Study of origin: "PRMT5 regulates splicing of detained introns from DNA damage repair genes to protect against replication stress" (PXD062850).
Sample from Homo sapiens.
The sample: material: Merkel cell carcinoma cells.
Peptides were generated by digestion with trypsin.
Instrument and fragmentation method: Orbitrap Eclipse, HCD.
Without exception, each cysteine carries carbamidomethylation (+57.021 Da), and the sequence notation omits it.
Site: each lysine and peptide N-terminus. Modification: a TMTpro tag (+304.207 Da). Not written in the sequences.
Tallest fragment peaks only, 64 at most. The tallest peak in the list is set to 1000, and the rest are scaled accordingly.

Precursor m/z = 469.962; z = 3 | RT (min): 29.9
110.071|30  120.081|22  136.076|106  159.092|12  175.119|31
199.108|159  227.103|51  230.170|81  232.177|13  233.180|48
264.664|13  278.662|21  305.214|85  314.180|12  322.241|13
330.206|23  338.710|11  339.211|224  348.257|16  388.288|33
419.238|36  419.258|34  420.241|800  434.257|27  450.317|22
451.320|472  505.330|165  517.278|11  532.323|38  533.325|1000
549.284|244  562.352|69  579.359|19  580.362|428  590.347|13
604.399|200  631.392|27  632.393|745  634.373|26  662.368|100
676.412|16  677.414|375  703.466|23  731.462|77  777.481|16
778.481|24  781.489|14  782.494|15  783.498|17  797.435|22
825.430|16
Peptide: DLVVPEK
ID confidence: 0.95
Calculated mass: 1406.8630 Da; Bonds covered: 6 of 6; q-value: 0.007; Protein match: Mitotic spindle assembly checkpoint protein MAD2A (MAD2L1, Q13257); Residues whose order the peaks leave open: none
Fragment assignments: [(199.108, "int. PE-CO"), (227.103, "int. PE"), (305.214, "intact tag"), (330.206, "y_3-H2O^2+"), (339.211, "y_3^2+"), (420.241, "b_1"), (451.320, "y_1"), (505.330, "a_2"), (533.325, "b_2"), (562.352, "y_2-H2O"), (580.362, "y_2"), (604.399, "a_3"), (632.393, "b_3"), (677.414, "y_3"), (703.466, "a_4"), (731.462, "b_4")]